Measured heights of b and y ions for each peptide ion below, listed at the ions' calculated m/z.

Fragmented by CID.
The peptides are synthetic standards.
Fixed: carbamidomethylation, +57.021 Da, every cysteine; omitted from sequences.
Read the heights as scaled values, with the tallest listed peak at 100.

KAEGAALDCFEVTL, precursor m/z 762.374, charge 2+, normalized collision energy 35
233.150/14 y2
329.182/4 b3
332.218/4 y3
386.203/1 b4
457.241/10 b5
458.713/2 b9^2+
461.261/3 y4
528.278/11 b6
532.247/2 b10^2+
596.769/13 b11^2+
608.329/3 y5
641.362/31 b7
646.303/31 b12^2+
696.827/100 b13^2+
756.389/3 b8
883.387/12 y7
916.419/7 b9
996.471/7 y8
1063.488/11 b10
1067.508/4 y9
1192.530/24 b11
1195.566/3 y11
1291.599/74 b12
1324.609/1 y12

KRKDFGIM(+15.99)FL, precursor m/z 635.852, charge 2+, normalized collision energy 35
279.170/14 y2
285.203/3 b2
413.298/21 b3
423.253/14 b7^2+
426.206/24 y3
496.771/69 b8^2+
528.325/69 b4
539.290/62 y4
570.305/100 b9^2+
571.805/28 y9^2+
596.311/7 y5
675.394/14 b5
732.415/7 b6
743.380/34 y6
845.499/52 b7
986.502/10 y8
992.535/17 b8

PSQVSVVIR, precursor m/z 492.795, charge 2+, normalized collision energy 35
175.119/5 y1
185.092/12 b2
288.203/9 y2
313.151/28 b3
387.271/22 y3
400.753/7 y7^2+
412.219/32 b4
444.269/3 y8^2+
486.340/18 y4
499.251/1 b5
573.372/100 y5
598.320/3 b6
672.440/70 y6
697.388/4 b7
800.499/56 y7
810.472/3 b8
887.531/34 y8

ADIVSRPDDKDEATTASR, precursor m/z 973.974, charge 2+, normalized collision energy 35
606.321/8 y6
642.357/6 b6
735.363/34 y7
757.360/3 b14^2+
774.866/2 y14^2+
824.400/1 y15^2+
850.390/5 y8
854.437/29 b8
880.942/100 y16^2+
969.464/2 b9
978.485/12 y9
1093.512/26 y10
1097.559/3 b10
1212.585/19 b11
1305.592/8 y12
1341.628/4 b12

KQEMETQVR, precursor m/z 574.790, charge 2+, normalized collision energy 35
175.119/8 y1
257.161/13 b2
274.187/10 y2
382.192/5 y6^2+
386.203/7 b3
402.246/11 y3
438.200/2 b7^2+
446.713/3 y7^2+
487.734/3 b8^2+
503.294/44 y4
510.743/20 y8^2+
517.244/10 b4
632.336/25 y5
646.286/10 b5
747.334/5 b6
763.377/48 y6
875.393/8 b7
892.419/92 y7
974.461/13 b8
1020.478/100 y8

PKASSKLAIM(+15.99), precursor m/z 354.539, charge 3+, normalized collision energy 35
149.100/4 b3^2+
166.053/32 y1
226.155/3 b2
279.137/9 y2
300.179/4 b6^2+
339.696/3 y6^2+
383.212/1 y7^2+
392.240/19 b8^2+
448.782/100 b9^2+
712.435/1 b7

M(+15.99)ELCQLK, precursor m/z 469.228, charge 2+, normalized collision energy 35
147.113/12 y1
260.197/15 y2
277.085/29 b2
331.189/3 y5^2+
388.255/12 y3
390.169/38 b3
548.286/77 y4
550.200/17 b4
661.370/100 y5
678.259/10 b5
790.413/14 y6
791.343/26 b6

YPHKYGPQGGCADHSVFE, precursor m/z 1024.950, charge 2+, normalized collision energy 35
618.288/7 y5
689.341/2 b5
784.839/3 b14^2+
804.352/4 y7
826.362/4 y15^2+
828.355/3 b15^2+
843.415/1 b7
877.889/14 b16^2+
894.892/100 y16^2+
943.418/5 y17^2+
951.423/12 b17^2+
971.473/1 b8
1078.426/1 y10
1303.537/2 y12
1360.559/4 y13
1431.611/6 b13
1523.622/5 y14
1651.717/3 y15

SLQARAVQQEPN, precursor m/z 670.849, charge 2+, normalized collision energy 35
230.114/29 y2
359.156/10 y3
400.219/1 b4
427.746/4 b8^2+
471.244/2 y8^2+
487.215/18 y4
491.775/3 b9^2+
506.762/3 y9^2+
556.320/20 b5
570.791/7 y10^2+
604.823/22 b11^2+
615.273/25 y5
627.357/30 b6
714.342/5 y6
726.426/40 b7
785.379/3 y7
854.484/26 b8
941.480/3 y8
982.543/27 b9
1012.517/4 y9
1111.585/100 b10
1140.576/1 y10